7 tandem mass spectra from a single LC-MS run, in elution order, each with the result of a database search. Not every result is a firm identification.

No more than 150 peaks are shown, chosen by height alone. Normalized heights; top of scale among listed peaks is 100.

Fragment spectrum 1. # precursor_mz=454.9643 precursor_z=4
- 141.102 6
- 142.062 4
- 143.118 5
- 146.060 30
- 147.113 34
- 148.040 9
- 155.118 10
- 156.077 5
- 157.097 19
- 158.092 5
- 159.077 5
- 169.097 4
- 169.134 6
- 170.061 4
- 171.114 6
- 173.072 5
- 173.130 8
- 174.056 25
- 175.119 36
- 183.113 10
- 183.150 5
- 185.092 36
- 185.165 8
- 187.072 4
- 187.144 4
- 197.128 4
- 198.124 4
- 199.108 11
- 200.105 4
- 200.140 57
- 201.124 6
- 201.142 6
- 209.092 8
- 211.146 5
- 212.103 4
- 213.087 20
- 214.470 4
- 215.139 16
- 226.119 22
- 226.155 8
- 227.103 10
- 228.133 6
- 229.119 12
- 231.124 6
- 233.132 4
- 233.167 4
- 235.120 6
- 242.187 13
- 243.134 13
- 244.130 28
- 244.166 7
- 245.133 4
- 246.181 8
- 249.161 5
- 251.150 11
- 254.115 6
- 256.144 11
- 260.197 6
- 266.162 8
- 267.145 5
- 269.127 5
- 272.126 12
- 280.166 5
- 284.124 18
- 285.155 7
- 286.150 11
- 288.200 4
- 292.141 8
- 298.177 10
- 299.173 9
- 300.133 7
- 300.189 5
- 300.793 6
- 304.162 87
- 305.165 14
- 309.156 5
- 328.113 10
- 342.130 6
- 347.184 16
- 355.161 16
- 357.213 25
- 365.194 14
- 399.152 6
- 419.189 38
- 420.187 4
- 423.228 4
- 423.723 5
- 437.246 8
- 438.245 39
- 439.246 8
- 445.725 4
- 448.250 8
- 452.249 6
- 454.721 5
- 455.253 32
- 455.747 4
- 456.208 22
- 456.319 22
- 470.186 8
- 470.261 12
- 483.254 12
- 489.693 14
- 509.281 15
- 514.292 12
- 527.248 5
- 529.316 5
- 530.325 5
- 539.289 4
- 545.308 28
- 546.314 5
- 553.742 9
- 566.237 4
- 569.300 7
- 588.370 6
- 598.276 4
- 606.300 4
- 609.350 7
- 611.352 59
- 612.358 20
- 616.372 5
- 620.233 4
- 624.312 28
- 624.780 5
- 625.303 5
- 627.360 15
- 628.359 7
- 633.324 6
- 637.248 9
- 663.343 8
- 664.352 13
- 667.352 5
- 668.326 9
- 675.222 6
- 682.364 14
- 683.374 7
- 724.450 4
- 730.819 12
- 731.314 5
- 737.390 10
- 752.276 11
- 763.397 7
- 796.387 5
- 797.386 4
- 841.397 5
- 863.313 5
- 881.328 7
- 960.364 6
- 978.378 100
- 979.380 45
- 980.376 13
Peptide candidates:
1) IKDPDAAKPEDW[+31.9898]DER [90%]
Chemical formula: C77H117N21O30
Fragment ions:
y1 175.119
y2 304.162
y3 419.189
y5 752.276
y6 881.328
y7 978.378
y7++ 489.693
y8++ 553.742
y10++ 624.780
y12++ 730.819
b2 242.187
b3 357.213
b5 569.300
b5++ 285.155
y1-NH3 158.092
y2-H2O 286.150
y4-NH3 620.233
y6-H2O 863.313
y7-H2O 960.364
b4-NH3 437.246
b7-H2O++ 347.184
internal PDA 284.124
internal DPD 328.113
internal PED 342.130
internal PDAA 355.161
internal DPDA 399.152
internal KDPD 456.208
internal PDAAK 483.254
internal PEDW[+31.9898]D 675.222
y2 iso1 305.165
y7 iso1 979.380
y7 iso2 980.376

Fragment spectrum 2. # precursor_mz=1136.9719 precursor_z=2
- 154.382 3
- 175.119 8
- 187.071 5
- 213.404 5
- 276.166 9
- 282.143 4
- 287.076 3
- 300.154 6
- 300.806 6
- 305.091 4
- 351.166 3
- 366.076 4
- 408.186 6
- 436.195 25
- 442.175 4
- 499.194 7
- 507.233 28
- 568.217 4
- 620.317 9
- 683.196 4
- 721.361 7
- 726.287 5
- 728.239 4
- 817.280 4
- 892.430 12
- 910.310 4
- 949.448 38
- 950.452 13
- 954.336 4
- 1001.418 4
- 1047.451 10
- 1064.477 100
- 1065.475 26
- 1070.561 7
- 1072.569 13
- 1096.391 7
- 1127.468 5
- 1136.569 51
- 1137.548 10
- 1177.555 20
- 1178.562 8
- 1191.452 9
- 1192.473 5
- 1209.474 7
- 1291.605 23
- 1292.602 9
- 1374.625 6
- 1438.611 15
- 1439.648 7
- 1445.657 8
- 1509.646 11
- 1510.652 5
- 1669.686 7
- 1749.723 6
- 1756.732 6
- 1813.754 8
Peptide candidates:
1) EGIC[+57.0215]GSC[+57.0215]AM[+15.9949]NIN[+0.9840]GGNTLAC[+57.0215]TR [99%]
Chemical formula: C86H145N29O35S4
Fragment ions:
y1 175.119
y2 276.166
y3 436.195
y4 507.233
y5 620.317
y6 721.361
y8 892.430
y9 949.448
y10 1064.477
y11 1177.555
y12 1291.605
y15 1669.686
y16 1756.732
y17 1813.754
b2 187.071
b3 300.154
b10 1096.391
b11 1209.474
y10-NH3 1047.451
b3-H2O 282.143
b4-H2O 442.175
b5-H2O 499.194
b11-H2O 1191.452
internal C[+57.0215]GS 305.091
y9 iso1 950.452
y10 iso1 1065.475
y11 iso1 1178.562
y12 iso1 1292.602

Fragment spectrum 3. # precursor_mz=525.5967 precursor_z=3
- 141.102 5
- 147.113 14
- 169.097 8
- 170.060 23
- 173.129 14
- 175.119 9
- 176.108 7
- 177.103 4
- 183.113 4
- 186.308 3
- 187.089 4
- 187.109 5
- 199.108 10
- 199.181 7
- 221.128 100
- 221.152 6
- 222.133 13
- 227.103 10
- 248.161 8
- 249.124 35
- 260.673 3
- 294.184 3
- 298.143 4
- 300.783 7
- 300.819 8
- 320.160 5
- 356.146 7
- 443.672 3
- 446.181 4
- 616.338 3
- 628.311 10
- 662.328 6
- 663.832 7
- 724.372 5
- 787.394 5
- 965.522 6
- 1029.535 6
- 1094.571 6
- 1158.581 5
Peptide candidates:
1) TFAPEEISAM[+15.9949]VLTK with a sodium ion in place of a proton (+21.982 Da) (unlocalised) [40%]
Fragment ions:
y1 147.113
y2 248.161
y9 1029.535
y10 1158.581
y11++ 628.311
y12++ 663.832
b2 249.124
b3 320.160
y10-CH4SO 1094.571
a2 221.128
internal AP-CO 141.102
internal AP 169.097
internal PE-CO 199.108
internal PE 227.103
internal APE 298.143
a2 iso1 222.133

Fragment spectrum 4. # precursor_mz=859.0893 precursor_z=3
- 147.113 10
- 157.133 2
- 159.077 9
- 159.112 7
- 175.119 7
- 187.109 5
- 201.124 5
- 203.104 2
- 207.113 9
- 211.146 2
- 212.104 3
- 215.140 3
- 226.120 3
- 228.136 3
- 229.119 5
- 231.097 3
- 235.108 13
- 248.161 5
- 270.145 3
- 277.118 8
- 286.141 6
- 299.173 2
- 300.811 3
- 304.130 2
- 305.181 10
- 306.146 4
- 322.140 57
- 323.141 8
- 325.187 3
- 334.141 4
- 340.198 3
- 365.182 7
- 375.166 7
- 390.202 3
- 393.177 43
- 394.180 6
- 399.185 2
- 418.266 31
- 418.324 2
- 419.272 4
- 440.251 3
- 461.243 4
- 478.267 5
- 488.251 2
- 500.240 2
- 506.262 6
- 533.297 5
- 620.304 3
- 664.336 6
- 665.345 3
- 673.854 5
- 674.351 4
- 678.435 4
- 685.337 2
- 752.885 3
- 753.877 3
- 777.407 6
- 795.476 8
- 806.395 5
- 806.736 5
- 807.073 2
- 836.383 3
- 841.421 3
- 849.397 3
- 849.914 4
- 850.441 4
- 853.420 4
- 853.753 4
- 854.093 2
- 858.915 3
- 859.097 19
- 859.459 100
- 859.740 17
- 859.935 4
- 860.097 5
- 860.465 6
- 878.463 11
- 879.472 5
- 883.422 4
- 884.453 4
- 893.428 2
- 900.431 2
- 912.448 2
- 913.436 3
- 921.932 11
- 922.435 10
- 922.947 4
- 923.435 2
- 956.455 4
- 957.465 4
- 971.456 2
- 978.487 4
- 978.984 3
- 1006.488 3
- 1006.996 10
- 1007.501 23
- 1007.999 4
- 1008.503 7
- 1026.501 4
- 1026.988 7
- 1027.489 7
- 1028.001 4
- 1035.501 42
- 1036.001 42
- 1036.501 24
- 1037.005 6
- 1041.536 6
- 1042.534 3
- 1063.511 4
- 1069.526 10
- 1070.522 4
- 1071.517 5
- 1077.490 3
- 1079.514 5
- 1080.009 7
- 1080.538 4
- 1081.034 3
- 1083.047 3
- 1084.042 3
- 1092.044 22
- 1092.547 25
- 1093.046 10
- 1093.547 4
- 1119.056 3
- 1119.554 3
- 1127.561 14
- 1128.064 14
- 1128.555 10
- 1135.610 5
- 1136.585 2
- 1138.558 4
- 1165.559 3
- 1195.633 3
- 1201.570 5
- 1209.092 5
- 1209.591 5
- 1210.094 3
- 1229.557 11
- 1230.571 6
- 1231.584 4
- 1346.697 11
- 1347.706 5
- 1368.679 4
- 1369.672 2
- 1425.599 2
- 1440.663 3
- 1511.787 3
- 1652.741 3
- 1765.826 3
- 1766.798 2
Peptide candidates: unknown

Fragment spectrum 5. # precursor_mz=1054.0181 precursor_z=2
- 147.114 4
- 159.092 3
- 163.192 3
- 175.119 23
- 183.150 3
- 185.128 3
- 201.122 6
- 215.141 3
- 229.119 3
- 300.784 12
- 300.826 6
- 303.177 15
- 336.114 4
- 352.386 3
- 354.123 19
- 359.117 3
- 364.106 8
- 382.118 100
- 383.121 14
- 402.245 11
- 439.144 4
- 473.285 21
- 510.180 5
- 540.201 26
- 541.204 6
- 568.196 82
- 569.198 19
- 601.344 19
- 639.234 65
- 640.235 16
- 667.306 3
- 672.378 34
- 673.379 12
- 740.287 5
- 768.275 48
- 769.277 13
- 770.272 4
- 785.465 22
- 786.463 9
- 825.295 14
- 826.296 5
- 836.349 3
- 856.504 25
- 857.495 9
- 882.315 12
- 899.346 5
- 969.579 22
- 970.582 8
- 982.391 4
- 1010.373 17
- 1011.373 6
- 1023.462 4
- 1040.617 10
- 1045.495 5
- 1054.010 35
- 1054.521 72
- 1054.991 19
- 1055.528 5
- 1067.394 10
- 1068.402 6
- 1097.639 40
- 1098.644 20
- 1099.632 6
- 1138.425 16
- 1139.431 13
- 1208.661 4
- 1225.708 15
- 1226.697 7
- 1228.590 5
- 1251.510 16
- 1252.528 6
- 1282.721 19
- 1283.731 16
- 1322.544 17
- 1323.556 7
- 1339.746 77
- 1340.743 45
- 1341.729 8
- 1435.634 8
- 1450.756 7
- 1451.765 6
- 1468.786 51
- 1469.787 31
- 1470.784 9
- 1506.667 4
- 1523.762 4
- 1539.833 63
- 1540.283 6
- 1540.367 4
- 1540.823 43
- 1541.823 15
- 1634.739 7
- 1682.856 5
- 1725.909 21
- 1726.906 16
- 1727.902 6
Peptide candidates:
1) C[+39.9949]THWAEGGQGALALAQAVQR [40%]
Fragment ions:
y1 175.119
y2 303.177
y3 402.245
y4 473.285
y5 601.344
y6 672.378
y7 785.465
y8 856.504
y9 969.579
y10 1040.617
y11 1097.639
y12 1225.708
y13 1282.721
y14 1339.746
y15 1468.786
y16 1539.833
y17 1725.909
b3 382.118
b4 568.196
b5 639.234
b6 768.275
b7 825.295
b8 882.315
b9 1010.373
b10 1067.394
b11 1138.425
b12 1251.510
b13 1322.544
b14 1435.634
b15 1506.667
b16 1634.739
y12-NH3 1208.661
y15-H2O 1450.756
b3-H2O 364.106
a3 354.123
a4 540.201
precursor-NH3++ 1045.495
precursor++ 1054.010
internal AL 185.128
immonium W 159.092
b3 iso1 383.121
a4 iso1 541.204
b4 iso1 569.198
b5 iso1 640.235
y6 iso1 673.379
b6 iso1 769.277
y7 iso1 786.463
b7 iso1 826.296
y9 iso1 970.582
b9 iso1 1011.373
precursor++ iso1 1054.521
b10 iso1 1068.402
y11 iso1 1098.644
b11 iso1 1139.431
y13 iso1 1283.731
b13 iso1 1323.556
y14 iso1 1340.743
y15-H2O iso1 1451.765
y15 iso1 1469.787
y15 iso2 1470.784
y17 iso1 1726.906
y17 iso2 1727.902

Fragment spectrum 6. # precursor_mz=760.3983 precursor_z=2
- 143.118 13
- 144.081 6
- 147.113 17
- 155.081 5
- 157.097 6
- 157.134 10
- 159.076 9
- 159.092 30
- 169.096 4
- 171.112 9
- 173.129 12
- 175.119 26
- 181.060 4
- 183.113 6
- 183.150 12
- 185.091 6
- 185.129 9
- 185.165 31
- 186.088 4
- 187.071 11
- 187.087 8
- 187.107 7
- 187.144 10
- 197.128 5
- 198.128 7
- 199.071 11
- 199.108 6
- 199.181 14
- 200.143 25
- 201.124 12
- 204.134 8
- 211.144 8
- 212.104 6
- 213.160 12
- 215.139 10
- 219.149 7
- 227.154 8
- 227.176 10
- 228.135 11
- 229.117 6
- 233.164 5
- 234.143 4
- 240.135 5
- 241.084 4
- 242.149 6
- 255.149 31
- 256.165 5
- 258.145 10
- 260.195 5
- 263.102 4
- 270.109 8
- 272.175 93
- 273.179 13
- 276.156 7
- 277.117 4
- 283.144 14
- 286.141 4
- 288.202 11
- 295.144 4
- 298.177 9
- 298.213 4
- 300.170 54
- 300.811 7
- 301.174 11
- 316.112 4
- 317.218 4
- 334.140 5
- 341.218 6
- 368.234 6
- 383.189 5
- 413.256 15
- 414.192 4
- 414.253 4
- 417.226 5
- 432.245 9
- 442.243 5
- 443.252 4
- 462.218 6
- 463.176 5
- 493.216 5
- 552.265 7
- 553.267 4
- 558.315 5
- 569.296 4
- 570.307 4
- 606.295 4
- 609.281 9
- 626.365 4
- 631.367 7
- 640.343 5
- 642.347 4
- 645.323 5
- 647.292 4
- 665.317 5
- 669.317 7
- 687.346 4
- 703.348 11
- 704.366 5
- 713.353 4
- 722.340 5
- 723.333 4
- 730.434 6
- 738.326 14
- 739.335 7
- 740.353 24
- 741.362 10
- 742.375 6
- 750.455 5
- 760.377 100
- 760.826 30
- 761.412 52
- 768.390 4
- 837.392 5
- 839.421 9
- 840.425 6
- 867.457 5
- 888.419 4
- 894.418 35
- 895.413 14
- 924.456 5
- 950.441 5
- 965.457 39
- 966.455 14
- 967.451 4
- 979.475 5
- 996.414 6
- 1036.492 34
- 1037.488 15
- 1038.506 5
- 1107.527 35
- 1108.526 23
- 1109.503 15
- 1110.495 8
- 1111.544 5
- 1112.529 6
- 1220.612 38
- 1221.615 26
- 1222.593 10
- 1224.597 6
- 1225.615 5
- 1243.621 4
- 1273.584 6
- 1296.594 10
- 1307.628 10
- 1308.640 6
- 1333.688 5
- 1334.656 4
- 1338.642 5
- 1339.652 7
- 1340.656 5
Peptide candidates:
1) WLLAAAGVEFE[+57.0215]EK [75%]
2) WLLAAAGVE[+57.0215]FEEK [10%]
The doubt is over which residue is modified.
Fragment ions under the best match:
y1 147.113
y2 276.156
y3 462.218
y4 609.281
y5 738.326
y6 837.392
y7 894.418
y8 965.457
y9 1036.492
y10 1107.527
y11 1220.612
y12 1333.688
b2 300.170
b3 413.256
b6 626.365
y2-H2O 258.145
a2 272.175
internal AGV 228.135
internal LAA 256.165
internal GVE 286.141
internal LLA 298.213
immonium W 159.092
a2 iso1 273.179
b2 iso1 301.174
y5 iso1 739.335
y8 iso1 966.455
y8 iso2 967.451
y9 iso1 1037.488
y10 iso1 1108.526
y11 iso1 1221.615

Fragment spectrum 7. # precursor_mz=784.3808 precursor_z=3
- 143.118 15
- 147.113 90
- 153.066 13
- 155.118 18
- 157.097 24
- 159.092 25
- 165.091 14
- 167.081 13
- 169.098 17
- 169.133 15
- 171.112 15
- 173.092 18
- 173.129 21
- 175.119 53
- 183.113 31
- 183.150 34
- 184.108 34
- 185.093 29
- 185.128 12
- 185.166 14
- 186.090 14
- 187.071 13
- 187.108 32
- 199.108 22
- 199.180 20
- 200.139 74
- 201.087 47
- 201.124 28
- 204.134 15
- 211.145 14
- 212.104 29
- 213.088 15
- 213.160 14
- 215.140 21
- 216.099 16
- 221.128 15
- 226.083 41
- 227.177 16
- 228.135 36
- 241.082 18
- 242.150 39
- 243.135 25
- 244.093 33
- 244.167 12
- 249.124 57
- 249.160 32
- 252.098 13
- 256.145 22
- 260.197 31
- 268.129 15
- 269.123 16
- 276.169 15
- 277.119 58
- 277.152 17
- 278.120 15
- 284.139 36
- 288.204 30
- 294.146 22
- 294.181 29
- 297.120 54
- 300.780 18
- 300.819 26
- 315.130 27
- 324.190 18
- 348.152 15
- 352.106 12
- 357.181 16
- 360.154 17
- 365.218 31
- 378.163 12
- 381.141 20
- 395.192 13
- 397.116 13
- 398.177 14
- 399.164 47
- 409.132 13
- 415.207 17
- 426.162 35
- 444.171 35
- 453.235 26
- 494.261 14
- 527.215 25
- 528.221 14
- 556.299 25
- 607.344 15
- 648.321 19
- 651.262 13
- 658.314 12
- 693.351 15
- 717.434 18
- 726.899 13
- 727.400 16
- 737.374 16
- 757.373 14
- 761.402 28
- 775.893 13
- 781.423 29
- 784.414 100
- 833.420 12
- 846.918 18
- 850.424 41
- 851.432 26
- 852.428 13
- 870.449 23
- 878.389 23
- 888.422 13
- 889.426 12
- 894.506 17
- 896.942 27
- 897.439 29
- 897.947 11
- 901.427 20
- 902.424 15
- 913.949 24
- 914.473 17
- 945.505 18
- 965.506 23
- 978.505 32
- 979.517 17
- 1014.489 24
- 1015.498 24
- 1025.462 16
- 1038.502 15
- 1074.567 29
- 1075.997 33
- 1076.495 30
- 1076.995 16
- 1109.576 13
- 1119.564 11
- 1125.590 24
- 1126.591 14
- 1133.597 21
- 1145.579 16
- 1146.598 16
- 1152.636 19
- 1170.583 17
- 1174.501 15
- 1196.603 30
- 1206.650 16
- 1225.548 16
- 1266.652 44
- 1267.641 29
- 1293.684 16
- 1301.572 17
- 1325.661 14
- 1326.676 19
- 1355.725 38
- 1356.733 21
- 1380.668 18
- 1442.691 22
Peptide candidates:
1) AKAEEEGYFEAFKNELEAFK as its M+1 isotope [99%]
Chemical formula: C108H156N24O35
Fragment ions:
y1 147.113
y2 294.181
y3 365.218
y3++ 183.113
y4 494.261
y5 607.344
y7 850.424
y9 1125.590
y11 1325.661
y14++ 846.918
y18++ 1075.997
b2 200.139
b6 658.314
b8 878.389
b9 1025.462
b11 1225.548
y2-H2O 276.169
y2-NH3 277.152
y7 iso1 851.432
y7 iso2 852.428
y18++ iso1 1076.495
y18++ iso2 1076.995
y9 iso1 1126.591

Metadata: Source species: Rattus norvegicus. Digestion protease: trypsin. Setup: Q Exactive, HCD.